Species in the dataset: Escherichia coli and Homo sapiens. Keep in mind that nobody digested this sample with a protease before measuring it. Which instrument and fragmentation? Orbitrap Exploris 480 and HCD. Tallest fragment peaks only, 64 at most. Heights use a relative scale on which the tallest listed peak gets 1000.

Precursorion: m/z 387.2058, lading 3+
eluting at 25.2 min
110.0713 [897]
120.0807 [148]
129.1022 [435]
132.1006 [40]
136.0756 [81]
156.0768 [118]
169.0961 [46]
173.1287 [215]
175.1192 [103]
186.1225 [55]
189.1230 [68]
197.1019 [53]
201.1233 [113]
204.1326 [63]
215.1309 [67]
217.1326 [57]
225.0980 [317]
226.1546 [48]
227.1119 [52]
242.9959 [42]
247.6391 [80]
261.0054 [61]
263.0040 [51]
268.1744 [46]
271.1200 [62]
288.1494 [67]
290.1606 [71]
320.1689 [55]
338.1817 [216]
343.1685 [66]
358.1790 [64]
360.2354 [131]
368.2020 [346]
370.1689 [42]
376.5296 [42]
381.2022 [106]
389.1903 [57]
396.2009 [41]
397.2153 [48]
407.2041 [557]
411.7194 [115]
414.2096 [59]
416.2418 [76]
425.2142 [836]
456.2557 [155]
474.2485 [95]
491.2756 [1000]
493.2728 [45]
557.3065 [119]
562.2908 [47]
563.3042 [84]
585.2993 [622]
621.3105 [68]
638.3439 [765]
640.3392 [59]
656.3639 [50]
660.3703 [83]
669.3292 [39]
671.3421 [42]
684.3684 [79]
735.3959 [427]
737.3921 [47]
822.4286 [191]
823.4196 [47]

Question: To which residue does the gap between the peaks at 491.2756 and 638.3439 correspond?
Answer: Between the peaks lies a gap of 147.0683, matching phenylalanine (F), for which the residue mass is 147.0684.

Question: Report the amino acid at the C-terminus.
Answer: Glycine, G.

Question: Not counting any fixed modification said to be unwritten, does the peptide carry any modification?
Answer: None to report.

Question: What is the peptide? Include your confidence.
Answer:
1. HSISPFMRKG (confidence 99%)

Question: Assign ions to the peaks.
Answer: 110.0713 (Imm-H) | 120.0807 (Imm-F) | 173.1287 (SI-CO internal) | 186.1225 (y2-H2O) | 197.1019 (a2) | 201.1233 (SI internal) | 204.1326 (y2) | 225.0980 (b2) | 288.1494 (MR internal) | 320.1689 (b3-H2O) | 338.1817 (b3) | 360.2354 (y3) | 368.2020 (y6^2) | 381.2022 (parent-H2O^3) | 407.2041 (b4-H2O) | 411.7194 (y7^2) | 416.2418 (MRK internal) | 425.2142 (b4) | 474.2485 (y4-NH3) | 491.2756 (y4) | 638.3439 (y5) | 669.3292 (b6) | 735.3959 (y6) | 822.4286 (y7)

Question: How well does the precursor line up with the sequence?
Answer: The theoretical value, m/z 387.2062, yields a relative error of -1.1 ppm.

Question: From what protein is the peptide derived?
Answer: Sulfotransferase 1A1 (SULT1A1, P50225, Homo sapiens), residues 250 to 259; number of other genes with the same peptide: 4.